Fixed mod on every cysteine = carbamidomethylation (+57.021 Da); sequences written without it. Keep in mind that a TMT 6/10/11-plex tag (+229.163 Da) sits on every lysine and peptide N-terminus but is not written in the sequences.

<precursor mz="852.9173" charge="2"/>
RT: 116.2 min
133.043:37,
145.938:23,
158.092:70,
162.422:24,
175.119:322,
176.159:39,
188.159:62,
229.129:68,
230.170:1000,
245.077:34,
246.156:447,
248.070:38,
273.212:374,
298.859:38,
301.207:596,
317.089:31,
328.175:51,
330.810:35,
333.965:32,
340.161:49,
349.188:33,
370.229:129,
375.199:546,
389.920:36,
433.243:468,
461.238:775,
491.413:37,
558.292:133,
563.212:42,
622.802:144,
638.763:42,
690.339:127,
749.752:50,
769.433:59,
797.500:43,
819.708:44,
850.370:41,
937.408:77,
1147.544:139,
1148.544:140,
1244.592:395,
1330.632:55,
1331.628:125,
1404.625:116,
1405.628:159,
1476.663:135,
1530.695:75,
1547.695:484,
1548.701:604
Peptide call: ACPPLSCSLDEAR, 0.99
Modifications: only the fixed ones
Formula: C67[13C]4H118N19[15N]O24S2
Calculated monoisotopic mass: 1703.8174 Da
Error: +1.6 ppm
Explained intensity: 73%
Organism: Homo sapiens
Stretches of unproven order: P4-L5, S8-D10
Matched peaks: 133.043 imm(C(cam)), 158.092 y1-17, 175.119 y1, 229.129 y2-17, 230.170 tag ion, 245.077 int DE, 246.156 y2, 248.070 int SC, 273.212 a1, 301.207 b1, 375.199 y3, 433.243 a2, 461.238 b2, 558.292 b3, 622.802 y11(2+), 690.339 y6, 850.370 y7, 937.408 y8, 1147.544 y10, 1148.544 y10 M+1, 1244.592 y11, 1330.632 b10, 1404.625 y12, 1405.628 y12 M+1

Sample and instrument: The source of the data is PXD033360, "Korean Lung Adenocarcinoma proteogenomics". Sample organism: Homo sapiens. Recorded for this sample: material: lung tissue; clinical group: never-smoker lung adenocarcinoma without EGFR or ALK alteration; extract: tryptic peptides, high-pH reversed-phase fraction, global proteome; fraction: 5. The proteins had been digested by trypsin. Mass spectrometer Q Exactive, fragmentation HCD.